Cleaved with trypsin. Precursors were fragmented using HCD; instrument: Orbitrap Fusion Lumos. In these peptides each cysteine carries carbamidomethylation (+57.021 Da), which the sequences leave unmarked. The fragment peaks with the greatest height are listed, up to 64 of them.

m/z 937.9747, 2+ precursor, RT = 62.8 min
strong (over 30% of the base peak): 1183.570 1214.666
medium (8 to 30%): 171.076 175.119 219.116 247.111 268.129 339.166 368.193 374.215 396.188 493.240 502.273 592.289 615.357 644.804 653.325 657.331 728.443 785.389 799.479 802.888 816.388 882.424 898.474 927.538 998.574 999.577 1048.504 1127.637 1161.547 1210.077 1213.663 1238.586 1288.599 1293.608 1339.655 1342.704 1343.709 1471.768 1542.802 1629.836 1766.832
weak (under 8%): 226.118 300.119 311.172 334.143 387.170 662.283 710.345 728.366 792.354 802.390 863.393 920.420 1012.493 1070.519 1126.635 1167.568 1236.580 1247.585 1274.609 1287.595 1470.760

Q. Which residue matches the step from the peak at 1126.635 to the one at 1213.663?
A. Subtraction gives 87.028, which matches the residue mass of serine (S) (87.032).

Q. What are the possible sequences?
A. M[Oxidation]VSAQESQAQAILQQAR, 0.99

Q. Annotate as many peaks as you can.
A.
| m/z | ion |
|---|---|
| 175.119 | y1 |
| 219.116 | a2 |
| 247.111 | b2 |
| 334.143 | b3 |
| 374.215 | y3 |
| 387.170 | b4-H2O |
| 502.273 | y4 |
| 615.357 | y5 |
| 662.283 | b6 |
| 728.443 | y6 |
| 799.479 | y7 |
| 927.538 | y8 |
| 998.574 | y9 |
| 999.577 | y9 M+1 |
| 1126.635 | y10 |
| 1213.663 | y11 |
| 1342.704 | y12 |
| 1470.760 | y13 |